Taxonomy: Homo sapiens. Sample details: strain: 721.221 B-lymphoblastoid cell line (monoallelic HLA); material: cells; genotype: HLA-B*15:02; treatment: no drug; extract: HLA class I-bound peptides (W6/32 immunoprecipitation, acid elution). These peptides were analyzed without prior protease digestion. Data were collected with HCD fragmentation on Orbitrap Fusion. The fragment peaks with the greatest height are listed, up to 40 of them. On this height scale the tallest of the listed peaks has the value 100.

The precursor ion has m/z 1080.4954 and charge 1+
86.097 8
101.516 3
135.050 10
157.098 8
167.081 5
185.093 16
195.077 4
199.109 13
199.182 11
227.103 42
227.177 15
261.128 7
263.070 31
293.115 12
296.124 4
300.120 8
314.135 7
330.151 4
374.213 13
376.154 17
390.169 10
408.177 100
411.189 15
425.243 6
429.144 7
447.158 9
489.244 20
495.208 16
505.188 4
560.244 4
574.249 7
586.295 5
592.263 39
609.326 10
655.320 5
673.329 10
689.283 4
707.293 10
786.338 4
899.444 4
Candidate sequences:
- ILM(+15.99)DPSPEY	99%
Molecular formula: C48H73N9O17S | Matched intensity: 91% | Species: Homo sapiens | Observed mass: 1079.488 Da
Ions assigned: immonium L/I at 86.097, PS-CO internal at 157.098, PS-H2O internal at 167.081, PS internal at 185.093, PE-CO internal at 199.109, a2 at 199.182, PE internal at 227.103, b2 at 227.177, LM(+15.99) internal at 261.128, M(+15.99)D internal at 263.070, y2-H2O at 293.115, SPE-H2O internal at 296.124, DPS internal at 300.120, SPE internal at 314.135, b3 at 374.213, LM(+15.99)D internal at 376.154, y3-H2O at 390.169, y3 at 408.177, PSPE internal at 411.189, b4-CH4SO at 425.243, M(+15.99)DPS internal at 447.158, b4 at 489.244, y4 at 495.208, y5-H2O at 574.249, b5 at 586.295, y5 at 592.263, b6-CH4SO at 609.326, b6-H2O at 655.320, b6 at 673.329, y6-H2O at 689.283, y6 at 707.293